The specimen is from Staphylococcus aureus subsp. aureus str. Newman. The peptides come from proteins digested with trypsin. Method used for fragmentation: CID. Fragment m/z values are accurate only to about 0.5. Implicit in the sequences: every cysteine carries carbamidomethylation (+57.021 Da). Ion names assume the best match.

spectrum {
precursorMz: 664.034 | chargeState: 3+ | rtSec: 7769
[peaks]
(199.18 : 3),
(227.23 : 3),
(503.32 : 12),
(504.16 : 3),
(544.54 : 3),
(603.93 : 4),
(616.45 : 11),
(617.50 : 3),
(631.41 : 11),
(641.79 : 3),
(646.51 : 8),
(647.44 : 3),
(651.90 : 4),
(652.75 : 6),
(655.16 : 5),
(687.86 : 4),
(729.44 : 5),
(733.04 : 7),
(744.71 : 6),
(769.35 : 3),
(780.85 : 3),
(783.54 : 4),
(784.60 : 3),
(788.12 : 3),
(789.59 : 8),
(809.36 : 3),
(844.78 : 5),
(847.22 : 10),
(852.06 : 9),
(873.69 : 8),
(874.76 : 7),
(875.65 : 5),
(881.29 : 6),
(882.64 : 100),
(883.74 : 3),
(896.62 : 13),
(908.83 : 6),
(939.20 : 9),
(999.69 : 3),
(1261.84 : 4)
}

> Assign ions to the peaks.
503.32 → y4
616.45 → y5 +L
729.44 → y6 +I
603.93 → y10++
733.04 → y12++ +EE
789.59 → y13++ +L
847.22 → y14++ +D
882.64 → y15++ +A
939.20 → y16++ +L
227.23 → b2 +IL
999.69 → b9
1261.84 → b11 +FD
631.41 → b11++
687.86 → b12++ +I
744.71 → b13++ +L
788.12 → b14++ +S
852.06 → b15++ +Q
908.83 → b16++ +L
873.69 → y15-H2O++
199.18 → a2
504.16 → y4 13C
617.50 → y5 13C

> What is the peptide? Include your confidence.
ILADLEESKFDILSQLR (firm)